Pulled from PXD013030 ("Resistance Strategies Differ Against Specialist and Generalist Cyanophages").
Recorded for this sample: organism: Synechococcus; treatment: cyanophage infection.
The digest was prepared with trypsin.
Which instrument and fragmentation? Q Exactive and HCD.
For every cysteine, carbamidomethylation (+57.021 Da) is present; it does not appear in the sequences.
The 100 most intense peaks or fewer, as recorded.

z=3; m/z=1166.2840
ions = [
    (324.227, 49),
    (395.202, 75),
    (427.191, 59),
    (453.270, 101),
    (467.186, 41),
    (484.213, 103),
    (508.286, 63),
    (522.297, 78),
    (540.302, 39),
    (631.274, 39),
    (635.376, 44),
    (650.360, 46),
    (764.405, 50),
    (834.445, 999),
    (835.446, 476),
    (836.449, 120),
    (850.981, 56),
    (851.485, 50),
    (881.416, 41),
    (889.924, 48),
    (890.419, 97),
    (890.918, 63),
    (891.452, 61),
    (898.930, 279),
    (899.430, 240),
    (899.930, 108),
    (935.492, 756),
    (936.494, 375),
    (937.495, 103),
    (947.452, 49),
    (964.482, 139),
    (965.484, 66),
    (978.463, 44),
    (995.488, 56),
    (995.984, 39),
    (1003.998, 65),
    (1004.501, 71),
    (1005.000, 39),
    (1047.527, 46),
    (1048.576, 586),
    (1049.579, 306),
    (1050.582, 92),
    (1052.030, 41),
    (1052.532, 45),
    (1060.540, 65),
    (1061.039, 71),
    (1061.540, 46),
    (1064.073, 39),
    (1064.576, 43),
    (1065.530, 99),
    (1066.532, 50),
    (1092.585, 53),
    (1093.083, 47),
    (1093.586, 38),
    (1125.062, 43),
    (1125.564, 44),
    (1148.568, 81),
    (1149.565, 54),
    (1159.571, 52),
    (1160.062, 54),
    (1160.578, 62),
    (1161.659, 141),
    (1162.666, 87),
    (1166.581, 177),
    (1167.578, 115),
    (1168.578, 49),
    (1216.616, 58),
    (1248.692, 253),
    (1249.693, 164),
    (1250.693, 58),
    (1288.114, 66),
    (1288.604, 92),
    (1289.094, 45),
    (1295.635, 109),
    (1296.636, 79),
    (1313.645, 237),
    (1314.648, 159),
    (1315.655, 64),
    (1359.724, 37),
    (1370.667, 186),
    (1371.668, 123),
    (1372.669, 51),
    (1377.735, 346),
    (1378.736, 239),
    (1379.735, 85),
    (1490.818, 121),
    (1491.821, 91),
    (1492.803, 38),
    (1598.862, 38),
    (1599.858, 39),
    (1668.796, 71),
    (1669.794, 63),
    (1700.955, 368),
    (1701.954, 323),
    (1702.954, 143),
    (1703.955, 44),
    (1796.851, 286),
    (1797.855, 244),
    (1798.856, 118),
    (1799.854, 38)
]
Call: VLTHAGANAETTFGPSNQPLIESLLTPTQLYGR (probable)
PTMs: none; Elemental formula: C155H246N42O50; Precursor mass error: +8.7 ppm; Matched intensity: 91%; Neutral mass: 3495.830 Da; Residues whose order the peaks leave open: V1-A5, G6-A7, A9-E10, T12-F13, P15-N17, P27-Q29, Y31-R33
Fragment matches:
| m/z | ion |
|---|---|
| 395.202 | y3 |
| 508.286 | y4 |
| 834.445 | y7 |
| 935.492 | y8 |
| 1048.576 | y9 |
| 1161.659 | y10 |
| 1248.692 | y11 |
| 1377.735 | y12 |
| 1490.818 | y13 |
| 1700.955 | y15 |
| 850.981 | y15++ |
| 1064.073 | y19++ |
| 1092.585 | y20++ |
| 522.297 | b5 |
| 650.360 | b7 |
| 764.405 | b8 |
| 964.482 | b10 |
| 1065.530 | b11 |
| 1313.645 | b13 |
| 1370.667 | b14 |
| 1668.796 | b17 |
| 1796.851 | b18 |
| 898.930 | b18++ |
| 947.452 | b19++ |
| 1003.998 | b20++ |
| 1060.540 | b21++ |
| 1125.062 | b22++ |
| 1359.724 | y12-H2O |
| 1047.527 | b11-H2O |
| 1148.568 | b12-H2O |
| 1295.635 | b13-H2O |
| 889.924 | b18-H2O++ |
| 890.419 | b18-NH3++ |
| 995.488 | b20-NH3++ |
| 1052.030 | b21-NH3++ |
| 1159.571 | b23-H2O++ |
| 1216.616 | b24-NH3++ |
| 936.494 | a10 |
| 324.227 | int. PLI |
| 427.191 | int. PSNQ |
| 453.270 | int. PLIE |
| 540.302 | int. PLIES |
| 835.446 | y7 isotope |
| 836.449 | y7 2nd isotope |
| 851.485 | y15++ isotope |
| 890.918 | b18-NH3++ isotope |
| 899.430 | b18++ isotope |
| 899.930 | b18++ 2nd isotope |
| 937.495 | a10 isotope |
| 965.484 | b10 isotope |
| 995.984 | b20-NH3++ isotope |
| 1004.501 | b20++ isotope |
| 1005.000 | b20++ 2nd isotope |
| 1049.579 | y9 isotope |
| 1050.582 | y9 2nd isotope |
| 1052.532 | b21-NH3++ isotope |
| 1061.039 | b21++ isotope |
| 1061.540 | b21++ 2nd isotope |
| 1064.576 | y19++ isotope |
| 1066.532 | b11 isotope |
| 1093.083 | y20++ isotope |
| 1093.586 | y20++ 2nd isotope |
| 1125.564 | b22++ isotope |
| 1149.565 | b12-H2O isotope |
| 1162.666 | y10 isotope |
| 1249.693 | y11 isotope |
| 1250.693 | y11 2nd isotope |
| 1296.636 | b13-H2O isotope |
| 1314.648 | b13 isotope |
| 1315.655 | b13 2nd isotope |
| 1371.668 | b14 isotope |
| 1372.669 | b14 2nd isotope |
| 1378.736 | y12 isotope |
| 1379.735 | y12 2nd isotope |
| 1491.821 | y13 isotope |
| 1669.794 | b17 isotope |
| 1701.954 | y15 isotope |
| 1702.954 | y15 2nd isotope |
| 1703.955 | y15 3rd isotope |
| 1797.855 | b18 isotope |
| 1798.856 | b18 2nd isotope |
| 1799.854 | b18 3rd isotope |